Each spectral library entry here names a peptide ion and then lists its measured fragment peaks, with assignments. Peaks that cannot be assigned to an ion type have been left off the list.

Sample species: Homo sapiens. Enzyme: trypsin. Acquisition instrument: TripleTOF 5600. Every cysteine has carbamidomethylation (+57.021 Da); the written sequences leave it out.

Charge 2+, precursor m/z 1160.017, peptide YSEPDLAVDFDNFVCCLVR
{1444.648, 1.00} <y11>
{1329.595, 0.80} <y10>
{1067.512, 0.75} <y8>
{1182.545, 0.37} <y9>
{806.412, 0.30} <y6>
{953.474, 0.28} <y7>
{707.342, 0.25} <y5>
{690.325, 0.19} <y5-NH3>
{387.278, 0.16} <y3>
{1427.605, 0.15} <y11-NH3>
{758.354, 0.13} <b7-H2O>
{776.349, 0.13} <b7>
{574.229, 0.12} <b5-H2O>
{875.430, 0.11} <b8>
{1165.511, 0.11} <y9-NH3>
Chance of being right: 0.99